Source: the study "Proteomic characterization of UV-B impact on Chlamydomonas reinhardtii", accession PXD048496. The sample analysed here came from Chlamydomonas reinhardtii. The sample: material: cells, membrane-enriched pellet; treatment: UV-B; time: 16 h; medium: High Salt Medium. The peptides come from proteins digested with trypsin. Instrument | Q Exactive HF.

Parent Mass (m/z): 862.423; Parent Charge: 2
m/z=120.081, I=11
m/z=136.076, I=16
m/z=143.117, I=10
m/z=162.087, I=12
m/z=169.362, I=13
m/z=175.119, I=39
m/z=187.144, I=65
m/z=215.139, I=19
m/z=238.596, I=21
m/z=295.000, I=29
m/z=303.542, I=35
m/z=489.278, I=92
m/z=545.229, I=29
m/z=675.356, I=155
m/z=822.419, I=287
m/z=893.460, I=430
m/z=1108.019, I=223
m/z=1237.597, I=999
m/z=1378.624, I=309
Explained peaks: 175.12 is y1+, 489.28 is y4+, 675.36 is y5+, 822.42 is y6+, 893.46 is y7+, 1237.60 is y10+, 215.14 is b2+, 187.14 is a2+, 120.08 is immonium F
Proposed peptide: TLSGQTNEAFWNSIR, almost certain
Modifications: none
Intensity explained: 75%
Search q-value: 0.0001
Source protein: methionine synthase (CHLRE_06g250902v5, A0A2K3DLZ7)
Species: Chlamydomonas reinhardtii
Order not shown by the fragments: T1-L2, S3-Q5, T6-E8, N12-I14